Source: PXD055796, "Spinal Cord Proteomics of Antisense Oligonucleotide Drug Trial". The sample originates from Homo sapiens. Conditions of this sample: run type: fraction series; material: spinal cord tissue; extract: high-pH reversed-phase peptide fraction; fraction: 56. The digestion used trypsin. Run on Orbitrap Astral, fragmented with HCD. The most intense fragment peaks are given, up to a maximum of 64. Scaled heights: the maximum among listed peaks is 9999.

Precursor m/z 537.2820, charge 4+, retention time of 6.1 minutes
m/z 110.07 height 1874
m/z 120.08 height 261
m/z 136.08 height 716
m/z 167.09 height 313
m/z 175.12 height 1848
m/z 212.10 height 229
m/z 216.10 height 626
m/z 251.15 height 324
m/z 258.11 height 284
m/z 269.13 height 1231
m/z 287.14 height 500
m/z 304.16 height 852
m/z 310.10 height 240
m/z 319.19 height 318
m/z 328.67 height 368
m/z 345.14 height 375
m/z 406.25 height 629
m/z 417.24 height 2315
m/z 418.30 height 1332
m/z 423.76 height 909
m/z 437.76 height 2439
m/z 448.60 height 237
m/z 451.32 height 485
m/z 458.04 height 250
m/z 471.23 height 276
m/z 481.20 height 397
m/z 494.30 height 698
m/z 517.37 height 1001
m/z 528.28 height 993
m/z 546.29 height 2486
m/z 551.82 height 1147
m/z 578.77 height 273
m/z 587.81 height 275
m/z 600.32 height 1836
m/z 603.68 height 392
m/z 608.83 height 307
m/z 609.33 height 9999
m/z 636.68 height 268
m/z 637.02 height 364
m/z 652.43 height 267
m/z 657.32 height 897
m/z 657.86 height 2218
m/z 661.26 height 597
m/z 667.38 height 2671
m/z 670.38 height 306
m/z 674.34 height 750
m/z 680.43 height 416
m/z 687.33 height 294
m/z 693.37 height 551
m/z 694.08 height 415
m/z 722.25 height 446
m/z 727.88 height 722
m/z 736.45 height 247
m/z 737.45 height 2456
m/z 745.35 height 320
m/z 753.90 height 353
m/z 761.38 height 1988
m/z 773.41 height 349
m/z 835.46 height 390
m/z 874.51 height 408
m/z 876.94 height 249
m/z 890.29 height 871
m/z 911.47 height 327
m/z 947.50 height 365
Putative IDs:
1) (+304.21)-IVYGHLDDPASQEIER (confidence 99%)
Theoretical neutral mass: 2145.1027 Da; Bonds covered: 15 of 15; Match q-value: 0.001; From protein: Aconitate hydratase, mitochondrial (ACO2, Q99798); Protein positions: 69-84; Protein's organism: Homo sapiens; Neutral mass: 2145.099 Da; Residues the ladder does not order: none
Peak identities: 110.07 [H immonium] | 136.08 [Y immonium] | 175.12 [y1] | 216.10 [internal SQ] | 251.15 [internal HL] | 258.11 [internal QE] | 287.14 [y2-NH3] | 304.16 [y2] | 328.67 [y5-H2O++] | 345.14 [internal SQE] | 417.24 [y3] | 418.30 [b1] | 437.76 [b5++] | 471.23 [internal YGHL] | 481.20 [internal HLDD] | 494.30 [b6++] | 517.37 [b2] | 528.28 [y4-H2O] | 546.29 [y4] | 551.82 [b7++] | 600.32 [b8-H2O++] | 609.33 [b8++] | 652.43 [a3] | 657.32 [y5-NH3] | 657.86 [b9++] | 674.34 [y5] | 680.43 [b3] | 693.37 [b10++] | 727.88 [b11-H2O++] | 737.45 [b4] | 761.38 [y6] | 874.51 [b5] | 911.47 [y8-H2O]